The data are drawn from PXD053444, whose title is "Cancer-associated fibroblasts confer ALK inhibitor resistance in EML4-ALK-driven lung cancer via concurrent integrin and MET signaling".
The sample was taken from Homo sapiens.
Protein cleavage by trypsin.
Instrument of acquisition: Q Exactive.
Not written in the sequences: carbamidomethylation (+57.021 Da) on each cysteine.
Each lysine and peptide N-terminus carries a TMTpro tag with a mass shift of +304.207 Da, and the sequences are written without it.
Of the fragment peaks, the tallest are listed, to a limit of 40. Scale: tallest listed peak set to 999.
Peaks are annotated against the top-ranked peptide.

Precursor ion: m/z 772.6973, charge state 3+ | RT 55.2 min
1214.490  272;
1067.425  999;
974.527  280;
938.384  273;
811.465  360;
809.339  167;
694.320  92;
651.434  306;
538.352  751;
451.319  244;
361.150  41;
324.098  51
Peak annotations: 324.098 = int. YC, 361.150 = int. CLS, 451.319 = y1, 538.352 = y2, 651.434 = y3, 694.320 = b3, 809.339 = b4, 811.465 = y4, 938.384 = b5, 974.527 = y5, 1067.425 = b6, 1214.490 = b7
Candidate peptides: {"NDCDEEFQYCLSK": "firm"}
Modifications: only the fixed ones; Formula: C86[13C]14H152N20[15N]4O34S2; Precursor mass error: +0.2 ppm; Bonds covered: 10 of 12; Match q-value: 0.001; From protein: Group XIIA secretory phospholipase A2 (PLA2G12A, Q9BZM1); Location: 122-134; Observed mass: 2315.070 Da; Residues whose order the peaks leave open: N1-C3